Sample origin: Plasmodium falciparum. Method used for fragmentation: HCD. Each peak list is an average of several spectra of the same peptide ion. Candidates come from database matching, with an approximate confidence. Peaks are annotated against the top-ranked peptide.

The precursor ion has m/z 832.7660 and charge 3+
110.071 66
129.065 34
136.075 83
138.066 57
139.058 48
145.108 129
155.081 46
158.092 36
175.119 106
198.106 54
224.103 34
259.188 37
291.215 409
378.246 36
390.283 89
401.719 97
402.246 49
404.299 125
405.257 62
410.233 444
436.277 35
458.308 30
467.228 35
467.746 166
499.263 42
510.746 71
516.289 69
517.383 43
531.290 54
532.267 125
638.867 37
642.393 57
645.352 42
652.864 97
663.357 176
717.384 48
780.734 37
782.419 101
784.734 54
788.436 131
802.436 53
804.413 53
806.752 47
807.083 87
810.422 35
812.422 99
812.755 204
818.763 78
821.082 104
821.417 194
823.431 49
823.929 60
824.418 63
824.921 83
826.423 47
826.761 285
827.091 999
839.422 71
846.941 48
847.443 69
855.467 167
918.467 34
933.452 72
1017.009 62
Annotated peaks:
ion	m/z
y1	175.119
y3	402.246
y4	516.289
y5	663.357
y6++	410.233
y7++	467.746
y8++	532.267
y11++	782.419
y12++	846.941
y15++	1017.009
b5	804.413
b6	933.452
b6++	467.228
b8++	652.864
b9++	717.384
b11++	839.422
y1-NH3	158.092
y4-NH3	499.263
y6-NH3	802.436
y6-NH3++	401.719
a2	436.277
p-H2O+++	826.761
p-NH3+++	827.091
K(+144.10)EE internal	531.290
immonium Y	136.075
whole tag	145.108
y12++ 13C	847.443
Proposed sequence: (+144.10)-RYPNEEVK(+144.10)EEDRFNLNR - confident
Modified residues: an iTRAQ 4-plex tag on the N-terminus and an iTRAQ 4-plex tag on K8 | Calculated mass: 2495.2761 Da | Protein: Merozoite surface protein P38 (PFS38, Q8I423) | Position in protein: 216-232 | Stretches of unproven order: R1-Y2, P3-E5, V7-K8, L15-N16